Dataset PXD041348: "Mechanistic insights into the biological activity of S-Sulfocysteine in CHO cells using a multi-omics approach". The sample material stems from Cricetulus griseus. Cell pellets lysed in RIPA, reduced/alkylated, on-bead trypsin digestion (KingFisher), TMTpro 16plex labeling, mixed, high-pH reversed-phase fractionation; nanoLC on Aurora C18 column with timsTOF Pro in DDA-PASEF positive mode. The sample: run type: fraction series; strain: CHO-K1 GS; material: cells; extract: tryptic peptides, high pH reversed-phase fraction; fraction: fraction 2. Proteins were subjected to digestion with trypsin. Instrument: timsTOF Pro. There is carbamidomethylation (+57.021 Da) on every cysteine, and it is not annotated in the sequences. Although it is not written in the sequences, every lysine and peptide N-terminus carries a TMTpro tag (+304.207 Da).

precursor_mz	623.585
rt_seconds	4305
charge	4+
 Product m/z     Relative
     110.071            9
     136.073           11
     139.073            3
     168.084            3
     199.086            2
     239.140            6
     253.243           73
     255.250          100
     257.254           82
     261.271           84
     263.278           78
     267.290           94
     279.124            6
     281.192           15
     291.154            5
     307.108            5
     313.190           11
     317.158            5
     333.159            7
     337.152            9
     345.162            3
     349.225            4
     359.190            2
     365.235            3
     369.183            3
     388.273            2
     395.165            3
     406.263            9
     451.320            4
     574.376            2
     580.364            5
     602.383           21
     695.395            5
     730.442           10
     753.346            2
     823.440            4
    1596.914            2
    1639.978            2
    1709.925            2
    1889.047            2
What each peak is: [(451.320, "y1 +K"), (580.364, "y2 +E"), (695.395, "y3 +D"), (823.440, "y5 +GA"), (406.263, "b1 +T"), (602.383, "b3 +PV"), (730.442, "b4 +Q")]
Rank 1: TPVQSQQPSATAPAGADEK
ID confidence: fairly high
Other candidates: none close
Chemical formula: C94[13C]14H177N25[15N]4O37 | Calculated mass: 2490.3211 Da | Explained intensity: 8% | Backbone bonds with an ion: 7 of 18 | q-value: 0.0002 | Order not shown by the fragments: P2-V3, S5-A14, G15-A16